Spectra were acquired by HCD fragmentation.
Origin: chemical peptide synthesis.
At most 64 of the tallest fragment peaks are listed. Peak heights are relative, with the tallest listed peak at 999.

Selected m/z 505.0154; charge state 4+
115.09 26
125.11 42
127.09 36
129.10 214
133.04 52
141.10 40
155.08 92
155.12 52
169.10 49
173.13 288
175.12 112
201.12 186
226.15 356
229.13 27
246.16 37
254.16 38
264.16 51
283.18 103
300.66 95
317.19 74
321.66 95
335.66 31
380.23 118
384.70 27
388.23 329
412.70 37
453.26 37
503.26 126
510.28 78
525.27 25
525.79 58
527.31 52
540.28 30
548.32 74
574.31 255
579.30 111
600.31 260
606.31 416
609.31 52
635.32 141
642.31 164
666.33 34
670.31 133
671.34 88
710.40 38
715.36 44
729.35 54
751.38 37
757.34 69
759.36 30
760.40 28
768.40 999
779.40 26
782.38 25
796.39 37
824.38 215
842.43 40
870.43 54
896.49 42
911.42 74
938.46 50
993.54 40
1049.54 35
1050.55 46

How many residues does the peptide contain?
The peptide is 20 residues long.

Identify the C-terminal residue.
Arginine, written R.

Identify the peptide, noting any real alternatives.
1. LSPRAQGC[+57.0215]PGPKPAPDAAAR (0.99)

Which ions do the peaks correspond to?
768.40 (y8); 606.31 (y18³⁺); 226.15 (int(PK)); 388.23 (y4); 173.13 (a2); 600.31 (y6); 574.31 (y12²⁺); 201.12 (b2); 635.32 (y19³⁺); 670.31 (int(PRAQGC[+57.0215])); 503.26 (y5); 380.23 (int(PGPK)); 175.12 (y1); 283.18 (int(GPK)); 300.66 (y6²⁺); 155.08 (int(PG)); 510.28 (int(PRAQG)); 317.19 (y3); 548.32 (int(PGPKPA)); 525.79 (y11²⁺); 870.43 (b8); 133.04 (imm. C(cam)); 169.10 (int(PA)); 896.49 (y9); 993.54 (y10); 842.43 (a8); 141.10 (int(PA-CO)); 710.40 (b7); 254.16 (int(PR)); 751.38 (y8-NH3); 453.26 (int(PRAQ)); 246.16 (y2); 127.09 (int(PG-CO)); 229.13 (y2-NH3); 384.70 (y8²⁺); 782.38 (y16²⁺)

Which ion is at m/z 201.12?
The ion observed at m/z 201.12 is b2. It represents the first 2 residues (LS), charge 1+.

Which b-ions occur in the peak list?
b2, b7 and b8.

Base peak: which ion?
m/z 768.40: y8, the last 8 residues (PAPDAAAR), charge 1+.

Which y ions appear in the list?
y1, y2, y3, y4, y5, y6, y8, y9, y10, y11, y12, y16, y18 and y19.